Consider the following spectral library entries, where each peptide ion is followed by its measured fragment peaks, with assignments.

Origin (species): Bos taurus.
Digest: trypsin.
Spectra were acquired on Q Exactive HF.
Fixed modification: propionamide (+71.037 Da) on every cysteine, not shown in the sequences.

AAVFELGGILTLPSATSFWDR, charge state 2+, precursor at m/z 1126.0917
166.355(74)
175.118(199) [y1]
228.134(110) [int(LGG)]
242.150(135) [b3]
269.897(70)
277.119(124) [int(FE)]
303.567(162)
390.741(83)
557.809(110)
688.372(101) [b7]
745.381(146) [b8]
759.405(78)
858.472(143) [b9]
894.440(89)
1066.490(999) [y9]
1179.576(302) [y10]
1280.632(386) [y11]
1393.720(574) [y12]
1394.702(310)
1563.792(136) [y14]
1620.832(407) [y15]
1733.921(109) [y16]
Match confidence: secure

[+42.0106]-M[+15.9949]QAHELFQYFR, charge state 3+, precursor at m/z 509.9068
110.071(251) [imm H]
115.723(182)
120.081(999) [imm F]
129.102(400)
130.087(316)
136.075(401) [imm Y]
147.114(227)
151.821(170)
169.097(232)
169.133(174)
175.119(498) [y1]
182.093(217)
185.164(327)
190.053(742) [b1]
212.964(557)
217.083(230)
219.006(226)
322.187(199) [y2]
485.250(552) [y3]
613.296(325)
760.367(284) [y5]
806.403(358)
938.263(230)
1002.489(229)
Match confidence: secure